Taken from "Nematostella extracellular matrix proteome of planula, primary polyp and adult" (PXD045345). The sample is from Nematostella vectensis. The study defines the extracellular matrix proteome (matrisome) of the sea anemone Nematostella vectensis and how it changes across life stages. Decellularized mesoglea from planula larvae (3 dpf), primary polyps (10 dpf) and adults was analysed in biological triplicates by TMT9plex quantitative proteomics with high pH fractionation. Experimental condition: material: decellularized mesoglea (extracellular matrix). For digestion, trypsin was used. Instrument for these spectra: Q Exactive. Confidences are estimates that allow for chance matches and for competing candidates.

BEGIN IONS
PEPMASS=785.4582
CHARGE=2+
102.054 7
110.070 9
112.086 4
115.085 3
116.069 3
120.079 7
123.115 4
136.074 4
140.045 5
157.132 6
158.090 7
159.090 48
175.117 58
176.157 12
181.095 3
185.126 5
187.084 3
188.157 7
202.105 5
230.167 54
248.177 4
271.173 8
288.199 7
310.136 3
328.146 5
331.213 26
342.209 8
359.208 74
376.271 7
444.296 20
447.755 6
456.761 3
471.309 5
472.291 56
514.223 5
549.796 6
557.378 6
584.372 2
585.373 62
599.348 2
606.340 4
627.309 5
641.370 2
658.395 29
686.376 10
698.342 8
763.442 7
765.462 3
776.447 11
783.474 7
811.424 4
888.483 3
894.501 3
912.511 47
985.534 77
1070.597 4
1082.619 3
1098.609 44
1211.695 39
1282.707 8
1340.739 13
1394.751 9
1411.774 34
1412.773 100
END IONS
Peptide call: (+229.16)-EILPTEWLAIR - 99%
Mods: a TMT 6/10/11-plex tag on the N-terminus | Calculated monoisotopic mass: 1568.9129 Da | Error: -7.0 ppm | Share of listed intensity explained: 65% | Cleavages seen: 8 of 10 | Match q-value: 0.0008 | Protein match: BTB domain-containing protein (NEMVEDRAFT_v1g169754, A7SEQ3) | Taxon: Nematostella vectensis | Precursor neutral mass: 1568.902 Da | Order not fixed by the main ion series: W7-A9
Fragment ions: 102.05 = imm. E, 112.09 = imm. R-17, 157.13 = int. LA-28, 158.09 = y1-17, 159.09 = imm. W, 175.12 = y1, 185.13 = int. LA, 230.17 = intact tag, 271.17 = y2-17, 288.20 = y2, 310.14 = int. PTE-18, 328.15 = int. PTE, 331.21 = a1, 342.21 = y3-17, 359.21 = b1, 444.30 = a2, 472.29 = b2, 514.22 = int. PTEW, 557.38 = a3, 585.37 = b3, 627.31 = int. PTEWL, 641.37 = y5-17, 658.40 = y5, 698.34 = int. PTEWLA, 765.46 = b5-18, 776.45 = precursor-18^2, 783.47 = b5, 888.48 = y7, 894.50 = b6-18, 912.51 = b6, 985.53 = y8, 1282.71 = b9